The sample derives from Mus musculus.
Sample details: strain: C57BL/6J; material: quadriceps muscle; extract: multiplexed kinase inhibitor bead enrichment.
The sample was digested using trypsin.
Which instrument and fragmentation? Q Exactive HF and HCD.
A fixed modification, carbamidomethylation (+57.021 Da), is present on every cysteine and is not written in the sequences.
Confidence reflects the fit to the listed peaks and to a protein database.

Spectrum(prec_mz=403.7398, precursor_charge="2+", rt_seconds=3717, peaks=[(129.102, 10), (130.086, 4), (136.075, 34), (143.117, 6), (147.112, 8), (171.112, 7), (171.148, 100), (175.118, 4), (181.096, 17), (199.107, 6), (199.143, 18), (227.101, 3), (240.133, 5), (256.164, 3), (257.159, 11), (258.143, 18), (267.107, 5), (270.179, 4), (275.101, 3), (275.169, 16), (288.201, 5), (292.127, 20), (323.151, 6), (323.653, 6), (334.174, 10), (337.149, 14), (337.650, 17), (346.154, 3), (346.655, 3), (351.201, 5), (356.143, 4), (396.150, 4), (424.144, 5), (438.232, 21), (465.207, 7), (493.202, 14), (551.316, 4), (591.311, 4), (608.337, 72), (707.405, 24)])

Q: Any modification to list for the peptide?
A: No, none to report.

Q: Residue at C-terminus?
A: K (lysine).

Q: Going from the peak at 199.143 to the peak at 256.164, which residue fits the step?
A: Spacing 57.021 -> glycine (G), residue mass 57.021.

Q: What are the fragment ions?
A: 147.112 is y1, 275.169 is y2, 438.232 is y3, 551.316 is y4, 608.337 is y5, 707.405 is y6, 199.143 is b2, 256.164 is b3, 129.102 is y1-H2O, 130.086 is y1-NH3, 257.159 is y2-H2O, 258.143 is y2-NH3, 591.311 is y5-NH3, 171.148 is a2, 143.117 is internal GL-CO, 171.112 is internal GL, 270.179 is internal VGL, 292.127 is internal YQ, 334.174 is internal GLY, 136.075 is immonium Y

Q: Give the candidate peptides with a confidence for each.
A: VVGLYQK (prob. 0.99)

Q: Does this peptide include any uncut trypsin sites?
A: Missed sites: 0.

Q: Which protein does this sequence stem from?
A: Myosin-2 (Myh2, G3UW82), residues 608 to 614; it is shared, with other genes numbering 7.

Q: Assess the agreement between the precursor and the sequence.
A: Theory gives m/z 403.7422; the error is then -5.9 ppm.